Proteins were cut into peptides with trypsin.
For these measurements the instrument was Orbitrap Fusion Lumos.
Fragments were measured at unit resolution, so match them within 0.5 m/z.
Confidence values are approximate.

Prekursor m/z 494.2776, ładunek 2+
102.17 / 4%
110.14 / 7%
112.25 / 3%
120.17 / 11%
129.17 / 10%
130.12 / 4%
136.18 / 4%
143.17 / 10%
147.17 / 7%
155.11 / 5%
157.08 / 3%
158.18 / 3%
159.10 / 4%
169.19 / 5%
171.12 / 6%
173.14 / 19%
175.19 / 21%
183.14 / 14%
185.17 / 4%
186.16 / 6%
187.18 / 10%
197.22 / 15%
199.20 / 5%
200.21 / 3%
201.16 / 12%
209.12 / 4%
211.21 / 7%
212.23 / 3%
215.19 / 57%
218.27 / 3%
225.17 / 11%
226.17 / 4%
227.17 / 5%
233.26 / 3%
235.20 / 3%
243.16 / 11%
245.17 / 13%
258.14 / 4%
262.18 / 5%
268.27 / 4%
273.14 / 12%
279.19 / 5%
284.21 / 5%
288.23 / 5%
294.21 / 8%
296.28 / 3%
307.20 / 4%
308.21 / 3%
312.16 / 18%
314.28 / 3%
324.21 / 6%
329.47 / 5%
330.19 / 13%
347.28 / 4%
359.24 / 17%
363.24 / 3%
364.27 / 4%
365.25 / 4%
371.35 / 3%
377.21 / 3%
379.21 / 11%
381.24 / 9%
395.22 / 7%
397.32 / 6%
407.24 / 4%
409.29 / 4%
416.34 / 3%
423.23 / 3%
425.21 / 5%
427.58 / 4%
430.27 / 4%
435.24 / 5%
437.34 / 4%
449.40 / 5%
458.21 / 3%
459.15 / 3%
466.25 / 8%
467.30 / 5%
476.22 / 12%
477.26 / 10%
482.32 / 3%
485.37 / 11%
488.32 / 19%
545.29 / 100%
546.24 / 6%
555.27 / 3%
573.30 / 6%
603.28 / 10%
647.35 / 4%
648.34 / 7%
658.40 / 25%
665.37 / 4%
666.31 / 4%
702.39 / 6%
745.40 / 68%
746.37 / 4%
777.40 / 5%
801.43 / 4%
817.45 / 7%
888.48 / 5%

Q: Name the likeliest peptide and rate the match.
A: ELSLGEALR - 0.99

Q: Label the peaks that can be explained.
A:
545.29: y5
745.40: y7
215.19: a2
658.40: y6
175.19: y1
488.32: y4
312.16: b3-H2O
359.24: y3
330.19: b3
273.14: y5 2+
243.16: b2
225.17: b2-H2O
485.37: p-H2O 2+
546.24: y5 13C
288.23: y2
746.37: y7 13C
102.17: a1
157.08: y1-H2O
482.32: b5-H2O